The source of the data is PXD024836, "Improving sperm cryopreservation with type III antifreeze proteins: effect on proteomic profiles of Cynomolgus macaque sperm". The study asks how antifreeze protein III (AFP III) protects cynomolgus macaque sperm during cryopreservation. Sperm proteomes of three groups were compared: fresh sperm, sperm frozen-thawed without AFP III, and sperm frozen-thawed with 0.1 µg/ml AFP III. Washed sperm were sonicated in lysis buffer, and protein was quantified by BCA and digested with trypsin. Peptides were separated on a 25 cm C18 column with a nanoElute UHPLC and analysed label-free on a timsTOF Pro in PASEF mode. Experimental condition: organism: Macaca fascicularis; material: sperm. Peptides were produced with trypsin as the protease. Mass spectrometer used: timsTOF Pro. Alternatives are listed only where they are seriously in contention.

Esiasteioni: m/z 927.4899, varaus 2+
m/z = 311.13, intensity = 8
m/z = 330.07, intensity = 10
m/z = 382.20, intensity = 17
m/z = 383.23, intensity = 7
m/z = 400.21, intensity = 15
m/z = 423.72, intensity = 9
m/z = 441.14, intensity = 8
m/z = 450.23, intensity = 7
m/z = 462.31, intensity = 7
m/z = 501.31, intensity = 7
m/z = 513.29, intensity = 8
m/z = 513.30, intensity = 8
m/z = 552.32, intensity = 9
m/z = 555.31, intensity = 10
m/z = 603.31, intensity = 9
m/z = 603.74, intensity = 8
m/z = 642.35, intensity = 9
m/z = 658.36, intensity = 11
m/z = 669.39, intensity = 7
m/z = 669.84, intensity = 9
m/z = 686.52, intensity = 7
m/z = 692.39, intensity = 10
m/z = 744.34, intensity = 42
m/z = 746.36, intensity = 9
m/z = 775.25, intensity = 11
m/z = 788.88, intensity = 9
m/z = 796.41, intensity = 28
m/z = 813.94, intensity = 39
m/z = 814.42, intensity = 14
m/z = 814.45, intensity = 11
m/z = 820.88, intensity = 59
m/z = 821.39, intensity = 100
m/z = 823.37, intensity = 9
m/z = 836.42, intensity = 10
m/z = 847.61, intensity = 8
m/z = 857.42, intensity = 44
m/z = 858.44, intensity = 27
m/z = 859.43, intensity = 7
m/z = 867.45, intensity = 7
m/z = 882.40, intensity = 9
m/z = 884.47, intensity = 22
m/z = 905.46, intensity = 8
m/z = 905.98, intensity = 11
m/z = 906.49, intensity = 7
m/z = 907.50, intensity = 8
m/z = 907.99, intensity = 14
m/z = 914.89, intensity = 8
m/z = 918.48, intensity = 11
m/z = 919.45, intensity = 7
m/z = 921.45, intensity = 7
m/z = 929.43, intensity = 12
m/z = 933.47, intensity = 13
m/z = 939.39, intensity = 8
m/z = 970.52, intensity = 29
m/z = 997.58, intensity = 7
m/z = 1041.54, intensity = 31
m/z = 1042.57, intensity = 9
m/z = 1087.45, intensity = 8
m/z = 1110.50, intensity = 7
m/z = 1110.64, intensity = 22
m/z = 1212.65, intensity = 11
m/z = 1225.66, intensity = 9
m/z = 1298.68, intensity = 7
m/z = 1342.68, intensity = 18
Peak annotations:
m/z 382.20: b4-H2O+
m/z 513.30: b5+
m/z 642.35: b6+
m/z 744.34: y7+
m/z 796.41: b7-NH3+
m/z 813.94: y15++
m/z 857.42: y8+
m/z 867.45: b8-NH3+
m/z 884.47: b8+
m/z 918.48: precursor-H2O++
m/z 970.52: y9+
m/z 997.58: b9+
m/z 1041.54: y10+
m/z 1110.64: b10+
m/z 1212.65: y11+
m/z 1225.66: b11+
Assignment: NITALEK(carb)AILDQEGPAK
Conf.: very likely, 90%
Not ruled out: n/a
Monoisotopic mass: 1852.9894 Da
Share of listed intensity explained: 36%
Bond coverage: 8 of 16
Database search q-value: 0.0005
Precursor neutral mass: 1852.965 Da
Order not shown by the fragments: N1-I2, T3-L5, Q12-K17